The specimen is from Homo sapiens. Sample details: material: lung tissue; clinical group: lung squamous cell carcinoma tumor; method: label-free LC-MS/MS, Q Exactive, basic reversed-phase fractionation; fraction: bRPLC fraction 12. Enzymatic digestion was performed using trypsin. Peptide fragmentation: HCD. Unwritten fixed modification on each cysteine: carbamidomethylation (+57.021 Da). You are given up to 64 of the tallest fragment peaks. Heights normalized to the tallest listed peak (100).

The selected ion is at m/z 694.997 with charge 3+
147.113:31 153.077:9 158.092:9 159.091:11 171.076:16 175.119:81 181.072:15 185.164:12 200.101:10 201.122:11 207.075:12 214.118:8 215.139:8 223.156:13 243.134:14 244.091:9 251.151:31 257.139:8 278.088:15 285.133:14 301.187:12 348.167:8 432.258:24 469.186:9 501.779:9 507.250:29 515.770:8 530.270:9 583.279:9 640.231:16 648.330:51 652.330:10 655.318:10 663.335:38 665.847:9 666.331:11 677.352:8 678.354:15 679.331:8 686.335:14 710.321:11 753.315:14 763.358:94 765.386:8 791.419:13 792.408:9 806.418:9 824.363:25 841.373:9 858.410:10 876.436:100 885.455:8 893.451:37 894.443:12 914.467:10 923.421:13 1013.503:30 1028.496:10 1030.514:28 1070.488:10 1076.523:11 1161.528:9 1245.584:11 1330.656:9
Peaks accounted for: [(175.12, "y1 +R"), (432.26, "y4 +ASV"), (648.33, "y6 +SE"), (763.36, "y7 +D"), (876.44, "y8 +L"), (1013.50, "y9 +H"), (507.25, "y9^2"), (1330.66, "y12 +AVF"), (665.85, "y12^2"), (640.23, "b5"), (753.32, "b6 +L"), (824.36, "b7 +A"), (923.42, "b8 +V"), (1070.49, "b9 +F"), (158.09, "y1-NH3"), (223.16, "internal HL-CO"), (244.09, "internal QD"), (251.15, "internal HL"), (257.14, "internal FH-CO"), (285.13, "internal FH")]
Suggested sequence: [+43.0058]-DTQDHLAVFHLDSEASVR [confident, 99%]
Calculated mass: 2081.9766 Da
Backbone bonds with an ion: 10 of 17
Source protein: Laminin subunit alpha-5 (LAMA5, O15230)
Location: 1157-1174
Taxon: Homo sapiens
Stretches of unproven order: D1-H5, S13-E14, A15-V17